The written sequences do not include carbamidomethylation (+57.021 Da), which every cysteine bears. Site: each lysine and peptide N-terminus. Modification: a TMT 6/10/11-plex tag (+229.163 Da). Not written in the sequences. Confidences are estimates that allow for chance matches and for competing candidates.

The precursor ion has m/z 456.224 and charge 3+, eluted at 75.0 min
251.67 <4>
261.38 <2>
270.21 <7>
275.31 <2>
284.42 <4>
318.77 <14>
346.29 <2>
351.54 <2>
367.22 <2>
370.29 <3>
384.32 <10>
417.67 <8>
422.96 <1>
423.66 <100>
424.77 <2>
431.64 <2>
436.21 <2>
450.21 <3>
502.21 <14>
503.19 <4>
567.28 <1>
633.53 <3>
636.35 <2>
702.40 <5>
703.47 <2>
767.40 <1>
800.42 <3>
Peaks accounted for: p-H3PO4^3 = 423.66, y4 = 502.21, b4-H3PO4^2 = 318.77, b5-H3PO4^2 = 384.32, y6-H3PO4 = 702.40, b3^2 = 284.42, y4^2 = 251.67, y4 iso1 = 503.19, y5 = 633.53, y6 = 800.42, b1 = 367.22, b4-H3PO4 = 636.35, y6-H3PO4 iso1 = 703.47, b5-H3PO4 = 767.40
Ranked matches:
1) HSIS[+79.9663]MPVMR (0.90)
2) HS[+79.9663]ISMPVMR (0.05)
The site of the modification is ambiguous.
PTMs: phosphorylation on S4
Chemical formula: C52[13C]4H97N15[15N]O17PS2
Calculated monoisotopic mass: 1365.6501 Da
Share of listed intensity explained: 83%
Bonds covered: 4 of 8
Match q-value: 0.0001
Source protein: Tumor protein D54 (Tpd52l2, Q9CYZ2)
Residues: 165-173
Species: Mus musculus
Measured neutral mass: 1365.650 Da

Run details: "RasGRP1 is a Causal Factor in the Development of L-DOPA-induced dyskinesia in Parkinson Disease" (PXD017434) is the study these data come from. The analysed material came from Mus musculus. Striatum lysed in RIPA, acetone precipitated, reduced/alkylated, trypsin digested, TMT labelled and pooled; phosphopeptides enriched with Fe-NTA; nanoLC on PepMap C18 (240 min gradient), Orbitrap Fusion SPS-MS3. Conditions of this sample: material: striatum; treatment: L-DOPA; extract: phosphopeptide enrichment (Fe-NTA). The digesting enzyme was trypsin. For these measurements the instrument was Orbitrap Fusion and fragmentation was done by CID. Low-resolution MS/MS; allow 0.5 m/z on fragment masses.